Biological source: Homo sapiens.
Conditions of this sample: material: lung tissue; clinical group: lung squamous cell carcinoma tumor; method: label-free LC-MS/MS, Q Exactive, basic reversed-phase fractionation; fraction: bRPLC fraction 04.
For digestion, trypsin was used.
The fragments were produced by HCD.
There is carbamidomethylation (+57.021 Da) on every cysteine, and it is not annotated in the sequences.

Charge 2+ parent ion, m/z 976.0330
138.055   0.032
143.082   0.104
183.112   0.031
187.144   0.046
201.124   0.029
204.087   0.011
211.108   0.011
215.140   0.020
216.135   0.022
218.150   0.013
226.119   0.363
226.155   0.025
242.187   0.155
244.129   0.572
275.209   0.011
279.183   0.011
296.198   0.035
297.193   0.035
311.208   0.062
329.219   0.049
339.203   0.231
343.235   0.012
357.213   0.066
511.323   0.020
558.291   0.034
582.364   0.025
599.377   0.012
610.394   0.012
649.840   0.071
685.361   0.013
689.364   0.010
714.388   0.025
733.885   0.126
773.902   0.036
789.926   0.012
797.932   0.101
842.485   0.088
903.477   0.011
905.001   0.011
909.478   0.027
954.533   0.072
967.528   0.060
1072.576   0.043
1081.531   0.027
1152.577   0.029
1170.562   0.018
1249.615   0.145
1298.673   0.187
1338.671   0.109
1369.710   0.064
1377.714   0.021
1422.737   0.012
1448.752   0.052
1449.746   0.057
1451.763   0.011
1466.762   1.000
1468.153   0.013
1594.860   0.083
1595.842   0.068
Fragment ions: 218.150 is y2 +AK; 558.291 is y5 +PQD; 714.388 is y6 +R; 842.485 is y7 +K; 1072.576 is y9 +TE; 1298.673 is y11 +PE; 649.840 is y11++; 1369.710 is y12 +A; 685.361 is y12++; 1466.762 is y13 +P; 733.885 is y13++; 1594.860 is y14 +K; 797.932 is y14++; 905.001 is y16++ +TI; 143.082 is b1 +[Carbamyl]-V; 244.129 is b2 +T; 357.213 is b3 +I; 582.364 is b5 +KP; 201.124 is y2-NH3; 1448.752 is y13-H2O; 1449.746 is y13-NH3; 226.119 is b2-H2O; 339.203 is b3-H2O; 216.135 is a2; 329.219 is a3; 967.528 is parent-NH3++; 187.144 is int TI-CO; 215.140 is int TI; 226.155 is int KP; 242.187 is int IK; 297.193 is int KPA; 343.235 is int TIK
Putative peptide: [Carbamyl]-VTIKPAPETEKRPQDAK
Conf.: very strong
Calculated monoisotopic mass: 1950.0534 Da; Mass error: -1.0 ppm; Protein: Complement C3 (C3, P01024); Position in protein: 1365-1381; Taxon: Homo sapiens; Observed mass: 1950.051 Da